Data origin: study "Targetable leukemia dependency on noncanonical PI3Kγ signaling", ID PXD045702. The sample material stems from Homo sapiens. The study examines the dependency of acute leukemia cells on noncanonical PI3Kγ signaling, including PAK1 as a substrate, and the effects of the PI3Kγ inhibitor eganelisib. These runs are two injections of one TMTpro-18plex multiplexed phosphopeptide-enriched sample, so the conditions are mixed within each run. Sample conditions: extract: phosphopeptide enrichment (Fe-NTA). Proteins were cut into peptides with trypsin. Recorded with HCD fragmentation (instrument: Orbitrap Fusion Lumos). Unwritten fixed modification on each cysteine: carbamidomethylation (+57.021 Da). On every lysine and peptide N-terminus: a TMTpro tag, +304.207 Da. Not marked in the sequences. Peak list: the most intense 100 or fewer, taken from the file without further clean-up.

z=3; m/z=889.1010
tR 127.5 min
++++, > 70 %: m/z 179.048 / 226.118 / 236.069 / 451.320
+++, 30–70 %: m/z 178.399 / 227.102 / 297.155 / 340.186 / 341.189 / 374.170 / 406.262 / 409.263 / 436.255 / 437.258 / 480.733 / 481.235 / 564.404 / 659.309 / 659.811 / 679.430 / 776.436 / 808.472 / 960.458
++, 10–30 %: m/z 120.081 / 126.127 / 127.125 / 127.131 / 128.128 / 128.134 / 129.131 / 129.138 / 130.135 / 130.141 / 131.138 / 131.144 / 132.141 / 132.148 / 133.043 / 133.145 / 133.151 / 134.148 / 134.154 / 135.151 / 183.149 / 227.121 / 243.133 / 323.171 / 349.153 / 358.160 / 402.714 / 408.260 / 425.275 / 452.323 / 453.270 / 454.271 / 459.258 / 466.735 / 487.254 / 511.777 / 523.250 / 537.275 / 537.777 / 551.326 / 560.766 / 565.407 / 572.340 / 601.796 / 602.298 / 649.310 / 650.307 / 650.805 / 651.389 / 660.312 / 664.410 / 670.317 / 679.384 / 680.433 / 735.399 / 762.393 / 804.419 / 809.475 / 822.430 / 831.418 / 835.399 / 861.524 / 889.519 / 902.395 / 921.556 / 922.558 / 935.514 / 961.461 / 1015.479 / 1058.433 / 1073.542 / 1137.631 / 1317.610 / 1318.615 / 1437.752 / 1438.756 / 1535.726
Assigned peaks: y1 451.32, y2 564.40, y3 679.43, y4 808.47, y5 921.56, y7 1137.63, b3 649.31, b4 762.39, b6 1058.43, b5-H3PO4 831.42, b6-H3PO4 960.46, b7-H3PO4 1073.54, b9-H3PO4 1317.61, tag reporter 126.13, tag reporter 127.13, tag reporter 127.13, tag reporter 128.13, tag reporter 128.13, tag reporter 129.13, tag reporter 129.14, tag reporter 130.14, tag reporter 130.14, tag reporter 131.14, tag reporter 131.14, tag reporter 132.14, tag reporter 132.15, tag reporter 133.15, tag reporter 133.15, tag reporter 134.15, tag reporter 134.15, tag reporter 135.15, y1 13C 452.32, y2 13C 565.41, y3 13C 680.43, y4 13C 809.48, y5 13C 922.56, b6-H3PO4 13C 961.46, b9-H3PO4 13C 1318.62
First choice: NDDIS[Phospho]ELEDLSELEDLK
Conf.: 99%
Next best: none
Chemical formula: C98[13C]14H184N21[15N]4O46P; Calculated mass: 2664.2916 Da; Cleavages seen: 9 of 16; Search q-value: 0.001; Protein: SWI/SNF-related matrix-associated actin-dependent regulator of chromatin subfamily A containing DEAD/H box 1 (SMARCAD1, Q9H4L7); Residues: 142-158; Protein's organism: Homo sapiens; Order not fixed by the main ion series: N1-D3, S5-E6, L7-L10, S11-E12